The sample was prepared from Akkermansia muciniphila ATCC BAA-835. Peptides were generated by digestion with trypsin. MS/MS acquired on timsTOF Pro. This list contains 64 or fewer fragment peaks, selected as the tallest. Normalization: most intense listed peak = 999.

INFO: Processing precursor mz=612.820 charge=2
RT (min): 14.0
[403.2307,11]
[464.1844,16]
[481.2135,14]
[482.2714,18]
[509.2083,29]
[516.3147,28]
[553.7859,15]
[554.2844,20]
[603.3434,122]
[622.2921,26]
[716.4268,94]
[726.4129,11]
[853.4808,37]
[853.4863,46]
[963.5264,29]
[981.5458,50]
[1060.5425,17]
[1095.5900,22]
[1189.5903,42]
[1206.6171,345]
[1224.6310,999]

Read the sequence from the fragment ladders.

Charge 2+ and m/z 612.820 put the neutral mass of the precursor at 1223.625 Da.

From the C-terminus, the y series, with water plus one proton (19.018) as its origin:
y? 403.2307: +384.2129 = a gap, not read here
y? 516.3147: +113.0840 = L/I
y? 603.3434: +87.0287 = S
y? 716.4268: +113.0834 = L/I
y? 853.4863: +137.0595 = H
y? 981.5458: +128.0595 = Q
y? 1095.5900: +114.0442 = N
Intact peptide (MH+) less the final y ion: 129.04 = E

Reading from the N-terminal end, the b series starts at a proton (1.007):
b? 509.2083: +508.2010 = a gap, not read here
b? 622.2921: +113.0838 = L/I

Reading, N- to C-terminus: ENQHLSL<384.2129> (unresolved stretches are given as masses). Read L as L or I.

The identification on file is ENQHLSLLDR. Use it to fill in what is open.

LDR accounts for the 384.2129 gap (calc. 384.212).
Calculated mass 1223.626 Da; observed 1223.625 Da.

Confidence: high, 99%
Assigned peaks: 403.2307 [y(3)], 481.2135 [a(4)], 482.2714 [y(8)-H2O++], 509.2083 [b(4)], 516.3147 [y(4)], 603.3434 [y(5)], 622.2921 [b(5)], 716.4268 [y(6)], 853.4863 [y(7)], 963.5264 [y(8)-H2O], 981.5458 [y(8)], 1095.5900 [y(9)], 1224.6310 [p]